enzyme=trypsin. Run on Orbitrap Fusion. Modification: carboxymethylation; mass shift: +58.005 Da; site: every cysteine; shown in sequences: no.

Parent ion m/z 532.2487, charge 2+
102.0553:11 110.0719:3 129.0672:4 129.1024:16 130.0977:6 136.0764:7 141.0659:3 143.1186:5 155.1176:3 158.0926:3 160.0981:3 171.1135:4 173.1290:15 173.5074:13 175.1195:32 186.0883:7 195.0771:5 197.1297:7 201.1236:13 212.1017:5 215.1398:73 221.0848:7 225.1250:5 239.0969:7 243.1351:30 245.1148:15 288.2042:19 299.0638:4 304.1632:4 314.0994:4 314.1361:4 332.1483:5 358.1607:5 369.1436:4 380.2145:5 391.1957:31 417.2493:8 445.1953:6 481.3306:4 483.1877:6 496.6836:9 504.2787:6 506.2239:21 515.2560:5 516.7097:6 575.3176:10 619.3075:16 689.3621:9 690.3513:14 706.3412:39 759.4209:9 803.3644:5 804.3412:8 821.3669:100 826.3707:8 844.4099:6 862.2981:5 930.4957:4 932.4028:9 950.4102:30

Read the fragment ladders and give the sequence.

The precursor, m/z 532.2487 with charge state 2+, has neutral mass 1062.483 Da.

y series | from C-terminus | start H2O + H+ (19.018):
y1 175.1195: +156.1017 = R
y2 304.1632: +129.0437 = E
y3 391.1957: +87.0325 = S
y4 506.2239: +115.0282 = D
y5 619.3075: +113.0836 = L/I
y6 706.3412: +87.0337 = S
y7 821.3669: +115.0257 = D
y8 950.4102: +129.0433 = E
From: last y ion; to: whole peptide (MH+); difference: 113.08 = L/I

b series, reading in from the N-terminus, initial value a proton (1.007):
b2 243.1351: +242.1278 = a gap that could be E + L/I, or K + N
b3 358.1607: +115.0256 = D
b4 445.1953: +87.0346 = S

Spectrum assigned to LEDSLDSER (calc. 1062.483 Da). The masses do not tell L from I, so that choice is not read from the ladders.

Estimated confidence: 99%
Interpreted peaks: 821.3669 [y7]; 215.1398 [a2]; 706.3412 [y6]; 175.1195 [y1]; 391.1957 [y3]; 243.1351 [b2]; 950.4102 [y8]; 506.2239 [y4]; 619.3075 [y5]; 173.1290 [SL-CO internal]; 201.1236 [SL internal]; 102.0553 [E immonium]; 932.4028 [y8-H2O]; 804.3412 [y7-NH3]; 445.1953 [b4]; 803.3644 [y7-H2O]; 225.1250 [b2-H2O]; 358.1607 [b3]; 304.1632 [y2]; 158.0926 [y1-NH3]